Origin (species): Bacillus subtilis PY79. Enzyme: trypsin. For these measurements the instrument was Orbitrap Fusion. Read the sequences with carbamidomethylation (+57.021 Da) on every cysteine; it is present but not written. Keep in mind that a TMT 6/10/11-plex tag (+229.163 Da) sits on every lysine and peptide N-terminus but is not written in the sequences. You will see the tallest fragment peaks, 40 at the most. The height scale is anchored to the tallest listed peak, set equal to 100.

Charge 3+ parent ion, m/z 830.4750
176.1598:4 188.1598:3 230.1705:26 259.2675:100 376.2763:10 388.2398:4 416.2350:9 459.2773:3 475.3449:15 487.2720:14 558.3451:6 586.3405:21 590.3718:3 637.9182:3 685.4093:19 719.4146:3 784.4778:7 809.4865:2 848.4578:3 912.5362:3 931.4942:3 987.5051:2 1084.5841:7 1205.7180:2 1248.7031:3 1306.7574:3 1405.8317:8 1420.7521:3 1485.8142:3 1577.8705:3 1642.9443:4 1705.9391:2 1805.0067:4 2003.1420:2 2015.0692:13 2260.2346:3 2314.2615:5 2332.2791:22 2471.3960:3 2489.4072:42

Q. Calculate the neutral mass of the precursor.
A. The expression (m/z − 1.00728) × 3 evaluates to 2488.403 Da.

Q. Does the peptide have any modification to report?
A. No, nothing to report.

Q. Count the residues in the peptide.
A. 17 residues.

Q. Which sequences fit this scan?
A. GEAVVVQGDVTKEEDVK
How sure: high, 99%
Other contenders: none in contention

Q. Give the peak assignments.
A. 230.1705 cleaved tag; 376.2763 y1; 388.2398 a2; 416.2350 b2; 459.2773 a3; 475.3449 y2; 487.2720 b3; 558.3451 a4; 586.3405 b4; 590.3718 y3; 685.4093 b5; 719.4146 y4; 784.4778 b6; 848.4578 y5; 912.5362 b7; 1084.5841 b9; 1205.7180 y6; 1306.7574 y7; 1405.8317 y8; 1577.8705 y10; 1705.9391 y11; 1805.0067 y12; 2003.1420 y14; 2015.0692 b15; 2489.4072 parent

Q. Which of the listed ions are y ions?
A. y1, y2, y3, y4, y5, y6, y7, y8, y10, y11, y12 and y14.

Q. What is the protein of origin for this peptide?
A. Glucose 1-dehydrogenase (gdh, P12310), residues 57 to 73.

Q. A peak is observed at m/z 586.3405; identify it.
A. It is b4 at m/z 586.3405: the first 4 residues (GEAV), charge 1+.